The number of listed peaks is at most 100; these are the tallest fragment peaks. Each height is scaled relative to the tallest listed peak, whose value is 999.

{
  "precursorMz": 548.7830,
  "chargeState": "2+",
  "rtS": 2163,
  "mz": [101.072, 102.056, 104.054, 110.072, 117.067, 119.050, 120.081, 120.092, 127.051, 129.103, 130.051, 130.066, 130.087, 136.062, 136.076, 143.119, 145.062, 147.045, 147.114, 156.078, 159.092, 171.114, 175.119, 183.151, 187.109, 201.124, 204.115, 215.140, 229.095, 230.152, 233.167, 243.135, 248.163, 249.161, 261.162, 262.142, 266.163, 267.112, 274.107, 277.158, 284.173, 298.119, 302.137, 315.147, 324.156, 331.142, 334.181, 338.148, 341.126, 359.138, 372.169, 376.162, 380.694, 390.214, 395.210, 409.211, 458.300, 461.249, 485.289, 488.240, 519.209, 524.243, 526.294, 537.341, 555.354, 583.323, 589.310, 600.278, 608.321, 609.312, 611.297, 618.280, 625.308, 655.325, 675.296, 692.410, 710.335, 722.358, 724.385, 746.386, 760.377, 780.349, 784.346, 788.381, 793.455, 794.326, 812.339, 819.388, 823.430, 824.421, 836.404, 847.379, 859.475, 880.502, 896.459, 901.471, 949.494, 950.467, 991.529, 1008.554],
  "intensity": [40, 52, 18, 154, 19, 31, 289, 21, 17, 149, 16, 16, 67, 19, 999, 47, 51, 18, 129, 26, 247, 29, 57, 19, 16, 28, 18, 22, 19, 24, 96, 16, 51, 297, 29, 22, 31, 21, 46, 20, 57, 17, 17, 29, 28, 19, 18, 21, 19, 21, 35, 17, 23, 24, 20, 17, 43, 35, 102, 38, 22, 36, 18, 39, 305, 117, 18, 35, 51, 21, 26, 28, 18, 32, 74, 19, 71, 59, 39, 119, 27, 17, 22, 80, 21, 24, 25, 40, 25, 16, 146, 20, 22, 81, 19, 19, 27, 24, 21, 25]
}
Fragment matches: 175.119 y1 +R | 390.214 y3 +NT | 461.249 y4 +A | 608.321 y5 +F | 722.358 y6 +N | 836.404 y7 +N | 949.494 y8 +L | 261.162 b2 +FL | 819.388 y7-NH3 | 233.167 a2 | 120.081 imm(F)
Peptide call: FLNNFANTR - fairly high, 90%
Elemental formula: C49H73N15O14; Theoretical neutral mass: 1095.5461 Da; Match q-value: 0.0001; Protein's organism: Saccharomyces cerevisiae; Residues the ladder does not order: N7-T8
Probably co-isolated: YLGDWQSTHPPITK/3 at m/z 548.28, with 147.114 y1 | 248.163 y2 | 277.158 b2 | 334.181 b3 | 458.300 y4 | 555.354 y5 | 692.410 y6 | 1008.554 y9

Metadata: The origin of the sample is Saccharomyces cerevisiae. Conditions of this sample: material: mitochondria; genotype: fmp40 deletion; method: Orbitrap Exploris 480, DDA positive mode. Proteolytic enzyme: trypsin. Tandem mass spectra were obtained by HCD.